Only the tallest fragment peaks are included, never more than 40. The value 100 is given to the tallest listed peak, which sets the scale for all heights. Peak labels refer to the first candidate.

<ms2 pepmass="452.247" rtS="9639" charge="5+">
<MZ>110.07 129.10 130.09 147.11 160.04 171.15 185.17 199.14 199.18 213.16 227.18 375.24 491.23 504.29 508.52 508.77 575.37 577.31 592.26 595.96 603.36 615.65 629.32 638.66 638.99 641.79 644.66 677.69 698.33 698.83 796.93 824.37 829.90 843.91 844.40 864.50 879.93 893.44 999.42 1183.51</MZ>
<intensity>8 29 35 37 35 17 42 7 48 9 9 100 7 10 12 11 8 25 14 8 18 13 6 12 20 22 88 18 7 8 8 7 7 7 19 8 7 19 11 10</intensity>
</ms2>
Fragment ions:
  110.07 immonium H
  129.10 y1-H2O
  130.09 y1-NH3
  147.11 y1
  185.17 int. LV-CO
  199.18 a2
  213.16 int. LV
  227.18 b2
  375.24 y6²⁺
  504.29 int. FRSL
  577.31 y14³⁺
  615.65 y15³⁺
  644.66 y16³⁺
  677.69 y17³⁺
  796.93 y13²⁺
  864.50 y7
Call: LLVSDHSREGWLDFRSLVK, 90%
Explained intensity: 62%
Protein match: Acyl-coenzyme A synthetase ACSM1, mitochondrial (ACSM1, Q08AH1)
Measured neutral mass: 2256.199 Da
Residues the ladder does not order: S7-L12, F14-V18

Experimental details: Sampled organism(s): Homo sapiens. Experimental condition: method: Q Exactive, LC-MS/MS. The proteins underwent trypsin digestion. For these spectra the fragmentation method was HCD.